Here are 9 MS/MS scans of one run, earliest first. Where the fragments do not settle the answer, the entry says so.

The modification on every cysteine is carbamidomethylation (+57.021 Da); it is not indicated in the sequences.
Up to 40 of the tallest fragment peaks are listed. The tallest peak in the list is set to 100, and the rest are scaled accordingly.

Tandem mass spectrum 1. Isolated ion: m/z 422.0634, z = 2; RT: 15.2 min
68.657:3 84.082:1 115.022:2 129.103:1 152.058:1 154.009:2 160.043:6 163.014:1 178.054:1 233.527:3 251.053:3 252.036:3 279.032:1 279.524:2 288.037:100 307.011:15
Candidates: unknown

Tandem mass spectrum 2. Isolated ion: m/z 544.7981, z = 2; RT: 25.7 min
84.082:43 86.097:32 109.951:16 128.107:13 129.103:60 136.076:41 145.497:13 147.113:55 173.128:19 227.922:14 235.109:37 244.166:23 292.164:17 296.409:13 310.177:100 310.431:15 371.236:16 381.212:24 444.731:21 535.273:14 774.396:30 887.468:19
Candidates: unknown

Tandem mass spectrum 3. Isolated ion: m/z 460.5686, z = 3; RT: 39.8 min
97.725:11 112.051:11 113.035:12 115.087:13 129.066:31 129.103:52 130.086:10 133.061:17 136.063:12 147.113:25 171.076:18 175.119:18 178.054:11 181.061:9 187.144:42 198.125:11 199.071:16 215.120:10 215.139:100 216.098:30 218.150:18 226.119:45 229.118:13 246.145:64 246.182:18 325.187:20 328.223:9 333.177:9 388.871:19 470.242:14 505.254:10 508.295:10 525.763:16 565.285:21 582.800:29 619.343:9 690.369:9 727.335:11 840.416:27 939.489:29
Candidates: not identified

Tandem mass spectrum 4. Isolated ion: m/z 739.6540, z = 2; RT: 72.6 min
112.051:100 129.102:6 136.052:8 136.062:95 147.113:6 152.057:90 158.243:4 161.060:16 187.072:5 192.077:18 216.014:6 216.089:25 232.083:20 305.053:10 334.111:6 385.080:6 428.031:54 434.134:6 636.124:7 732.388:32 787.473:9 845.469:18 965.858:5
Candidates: none found

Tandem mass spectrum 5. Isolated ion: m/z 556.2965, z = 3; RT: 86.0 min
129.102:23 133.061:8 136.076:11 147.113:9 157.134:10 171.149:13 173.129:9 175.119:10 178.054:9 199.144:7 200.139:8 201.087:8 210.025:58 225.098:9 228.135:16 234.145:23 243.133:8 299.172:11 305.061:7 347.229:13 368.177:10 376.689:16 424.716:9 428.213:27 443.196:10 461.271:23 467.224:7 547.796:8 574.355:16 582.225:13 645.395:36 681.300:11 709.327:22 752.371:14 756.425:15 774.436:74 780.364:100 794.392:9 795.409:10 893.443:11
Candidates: unknown

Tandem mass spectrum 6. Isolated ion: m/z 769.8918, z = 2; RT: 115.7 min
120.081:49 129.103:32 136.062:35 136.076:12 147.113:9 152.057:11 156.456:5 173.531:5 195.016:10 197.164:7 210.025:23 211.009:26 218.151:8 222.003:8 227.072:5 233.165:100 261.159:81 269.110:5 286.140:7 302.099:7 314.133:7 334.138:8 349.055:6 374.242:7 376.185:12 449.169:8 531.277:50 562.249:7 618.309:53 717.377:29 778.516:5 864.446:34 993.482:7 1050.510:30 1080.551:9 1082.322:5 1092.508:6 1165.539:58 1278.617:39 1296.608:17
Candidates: not identified

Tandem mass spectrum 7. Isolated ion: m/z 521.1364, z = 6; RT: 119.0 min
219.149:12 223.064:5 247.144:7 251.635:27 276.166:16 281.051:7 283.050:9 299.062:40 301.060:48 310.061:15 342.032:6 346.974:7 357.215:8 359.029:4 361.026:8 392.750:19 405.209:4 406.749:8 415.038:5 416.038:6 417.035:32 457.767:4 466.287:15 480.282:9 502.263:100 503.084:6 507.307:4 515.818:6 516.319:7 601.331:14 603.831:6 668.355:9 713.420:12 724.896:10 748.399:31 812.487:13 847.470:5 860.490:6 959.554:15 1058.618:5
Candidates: none found

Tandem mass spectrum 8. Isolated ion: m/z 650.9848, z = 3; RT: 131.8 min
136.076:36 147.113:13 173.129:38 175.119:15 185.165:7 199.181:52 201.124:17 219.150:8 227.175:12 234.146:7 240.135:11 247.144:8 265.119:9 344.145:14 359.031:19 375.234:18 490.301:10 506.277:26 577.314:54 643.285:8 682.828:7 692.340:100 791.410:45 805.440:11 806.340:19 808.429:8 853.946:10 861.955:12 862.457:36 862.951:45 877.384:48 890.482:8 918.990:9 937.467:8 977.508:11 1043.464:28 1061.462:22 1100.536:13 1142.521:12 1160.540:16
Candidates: no confident match

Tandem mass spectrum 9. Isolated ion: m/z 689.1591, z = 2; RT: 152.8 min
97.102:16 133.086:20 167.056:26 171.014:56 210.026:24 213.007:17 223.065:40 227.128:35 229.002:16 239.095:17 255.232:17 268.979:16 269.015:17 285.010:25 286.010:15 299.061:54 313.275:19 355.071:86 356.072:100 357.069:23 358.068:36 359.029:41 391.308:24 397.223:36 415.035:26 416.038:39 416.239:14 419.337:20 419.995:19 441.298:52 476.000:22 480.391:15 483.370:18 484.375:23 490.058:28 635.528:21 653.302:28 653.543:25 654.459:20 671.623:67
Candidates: none found

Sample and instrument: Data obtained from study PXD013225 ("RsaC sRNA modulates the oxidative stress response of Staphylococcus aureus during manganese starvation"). Derived from Staphylococcus aureus. Sample conditions: material: cytoplasmic proteins; method: label-free nanoLC-MS/MS. The sample was digested using trypsin.